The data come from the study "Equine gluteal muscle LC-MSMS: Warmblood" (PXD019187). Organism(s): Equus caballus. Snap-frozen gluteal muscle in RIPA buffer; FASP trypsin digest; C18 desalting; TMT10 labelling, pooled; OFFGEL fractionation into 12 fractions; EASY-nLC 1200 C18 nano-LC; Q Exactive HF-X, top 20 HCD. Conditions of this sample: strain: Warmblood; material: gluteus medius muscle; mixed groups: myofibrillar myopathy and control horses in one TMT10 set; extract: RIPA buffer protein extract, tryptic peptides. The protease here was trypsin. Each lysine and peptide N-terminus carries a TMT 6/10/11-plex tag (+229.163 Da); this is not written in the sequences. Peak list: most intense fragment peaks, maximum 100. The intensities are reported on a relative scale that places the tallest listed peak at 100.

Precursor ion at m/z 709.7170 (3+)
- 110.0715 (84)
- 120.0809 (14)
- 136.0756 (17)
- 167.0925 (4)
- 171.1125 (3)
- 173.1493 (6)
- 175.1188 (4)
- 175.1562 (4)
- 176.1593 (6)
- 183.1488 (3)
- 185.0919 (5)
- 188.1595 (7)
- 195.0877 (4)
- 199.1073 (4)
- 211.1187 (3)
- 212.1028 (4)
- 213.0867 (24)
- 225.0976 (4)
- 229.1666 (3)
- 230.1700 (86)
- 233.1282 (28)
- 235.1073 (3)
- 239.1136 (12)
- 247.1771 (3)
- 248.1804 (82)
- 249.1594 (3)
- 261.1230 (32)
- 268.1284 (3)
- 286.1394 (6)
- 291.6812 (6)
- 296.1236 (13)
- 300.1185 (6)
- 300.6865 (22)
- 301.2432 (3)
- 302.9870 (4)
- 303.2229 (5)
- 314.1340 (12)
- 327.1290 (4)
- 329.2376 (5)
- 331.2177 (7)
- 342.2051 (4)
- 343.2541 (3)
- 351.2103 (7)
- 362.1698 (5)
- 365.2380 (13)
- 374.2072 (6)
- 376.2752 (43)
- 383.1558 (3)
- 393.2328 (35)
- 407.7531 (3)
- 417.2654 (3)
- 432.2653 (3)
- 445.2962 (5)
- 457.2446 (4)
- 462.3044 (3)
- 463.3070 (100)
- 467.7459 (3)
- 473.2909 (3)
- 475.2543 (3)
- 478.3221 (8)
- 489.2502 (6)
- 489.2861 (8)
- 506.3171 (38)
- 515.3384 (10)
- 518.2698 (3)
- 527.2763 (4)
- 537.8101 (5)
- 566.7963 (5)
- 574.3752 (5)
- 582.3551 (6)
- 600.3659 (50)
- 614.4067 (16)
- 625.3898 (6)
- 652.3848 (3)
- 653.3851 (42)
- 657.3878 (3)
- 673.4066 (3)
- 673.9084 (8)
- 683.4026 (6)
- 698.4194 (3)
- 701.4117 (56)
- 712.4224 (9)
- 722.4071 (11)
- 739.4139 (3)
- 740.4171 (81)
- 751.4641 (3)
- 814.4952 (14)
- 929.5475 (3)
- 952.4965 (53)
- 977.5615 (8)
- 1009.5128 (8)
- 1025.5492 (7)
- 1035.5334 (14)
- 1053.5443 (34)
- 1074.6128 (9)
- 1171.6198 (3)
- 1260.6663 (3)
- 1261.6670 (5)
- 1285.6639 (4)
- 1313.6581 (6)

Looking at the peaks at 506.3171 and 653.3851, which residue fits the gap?
The match is phenylalanine (F): gap 147.0680, residue mass 147.0684.

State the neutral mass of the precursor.
2126.129 Da, from (m/z − 1.00728) × 3.

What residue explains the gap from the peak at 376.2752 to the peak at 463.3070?
A difference of 87.0318 is observed; it matches serine (S), residue mass 87.0320.

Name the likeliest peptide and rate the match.
YIFSPDTPYITHSK (prob. 0.99)

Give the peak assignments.
m/z 463.3070: y2
m/z 230.1700: intact tag
m/z 110.0715: immonium H
m/z 740.4171: b4
m/z 701.4117: y4
m/z 952.4965: b6
m/z 600.3659: y3
m/z 376.2752: y1
m/z 653.3851: b3
m/z 506.3171: b2
m/z 393.2328: b1
m/z 1053.5443: b7
m/z 261.1230: internal-PY
m/z 233.1282: internal-PY-CO
m/z 213.0867: internal-PD
m/z 300.6865: y3++
m/z 136.0756: immonium Y
m/z 814.4952: y5
m/z 120.0809: immonium F
m/z 1035.5334: b7-H2O
m/z 296.1236: internal-PDT-H2O
m/z 365.2380: a1
m/z 314.1340: internal-PDT
m/z 239.1136: internal-TH
m/z 722.4071: b4-H2O
m/z 712.4224: a4
m/z 1074.6128: y7
m/z 489.2861: y6++
m/z 478.3221: a2
m/z 977.5615: y6
m/z 1025.5492: a7
m/z 351.2103: y4++
m/z 1313.6581: b9
m/z 291.6812: y3-H2O++
m/z 683.4026: y4-H2O
m/z 374.2072: internal-PYI
m/z 582.3551: y3-H2O
m/z 625.3898: a3
m/z 300.1185: internal-SPD
m/z 537.8101: y7++
m/z 185.0919: internal-SP
m/z 445.2962: y2-H2O
m/z 362.1698: internal-TPY
m/z 225.0976: internal-HS
m/z 1285.6639: a9
m/z 342.2051: y4-H2O++
m/z 199.1073: internal-TP
m/z 171.1125: internal-TP-CO
m/z 407.7531: y5++
m/z 211.1187: internal-TH-CO
m/z 475.2543: internal-TPYI
m/z 235.1073: internal-FS

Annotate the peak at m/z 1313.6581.
Peak m/z 1313.6581 -> b9: the first 9 residues (YIFSPDTPY), charge 1+.